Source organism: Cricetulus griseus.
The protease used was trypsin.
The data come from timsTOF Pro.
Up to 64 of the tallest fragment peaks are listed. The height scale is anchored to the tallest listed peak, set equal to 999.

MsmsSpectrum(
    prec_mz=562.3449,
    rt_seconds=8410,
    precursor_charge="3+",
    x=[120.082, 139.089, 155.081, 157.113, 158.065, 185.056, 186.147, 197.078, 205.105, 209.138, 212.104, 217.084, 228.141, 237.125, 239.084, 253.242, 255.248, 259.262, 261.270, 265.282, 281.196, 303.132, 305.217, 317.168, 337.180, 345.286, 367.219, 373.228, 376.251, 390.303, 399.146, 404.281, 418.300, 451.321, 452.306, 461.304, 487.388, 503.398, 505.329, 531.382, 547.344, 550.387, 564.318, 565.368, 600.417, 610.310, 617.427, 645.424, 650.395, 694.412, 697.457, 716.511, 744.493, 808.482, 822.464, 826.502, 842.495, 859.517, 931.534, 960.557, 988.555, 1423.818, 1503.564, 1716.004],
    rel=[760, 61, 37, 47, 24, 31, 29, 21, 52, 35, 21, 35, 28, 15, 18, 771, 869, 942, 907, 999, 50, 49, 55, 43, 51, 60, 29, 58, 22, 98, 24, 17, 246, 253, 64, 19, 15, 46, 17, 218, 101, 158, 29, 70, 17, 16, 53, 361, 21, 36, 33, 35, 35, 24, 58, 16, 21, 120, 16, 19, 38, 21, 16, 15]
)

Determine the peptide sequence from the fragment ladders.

At charge 3+, a precursor m/z of 562.3449 gives a neutral mass of 1684.013 Da.

We read the y series from the C-terminus, starting from water plus a proton (19.018):
y1 451.321: +432.303 = K(+304.21)
y2 550.387: +99.066 = V
y3 697.457: +147.070 = F
y4 826.502: +129.045 = E
From: last y ion; to: whole peptide (MH+); difference: 858.52 = a stretch of undetermined residues

b ladder (N-terminus first), start = proton (1.007):
b1 418.300: +417.293 = L/I with the terminal +304.21
b2 531.382: +113.082 = L/I
b3 645.424: +114.042 = N
b4 744.493: +99.069 = V
b5 859.517: +115.024 = D
b6 988.555: +129.038 = E
Remaining mass between the last b ion and MH+ - H2O: 678.45 = a stretch of undetermined residues

matched_peptide = (tmtpro)-ILNVDEFVK(tmtpro); calculated_mass = 1684.006 Da. The steps do not tell L from I, so the letters chosen there are not shown by the ladders.

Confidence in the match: 0.99
What each peak is: 120.082 (immonium F) | 645.424 (b3) | 451.321 (y1) | 418.300 (b1) | 531.382 (b2) | 550.387 (y2) | 859.517 (b5) | 390.303 (a1) | 617.427 (a3) | 988.555 (b6) | 744.493 (b4) | 697.457 (y3) | 808.482 (y4-18) | 842.495 (b5-17) | 826.502 (y4)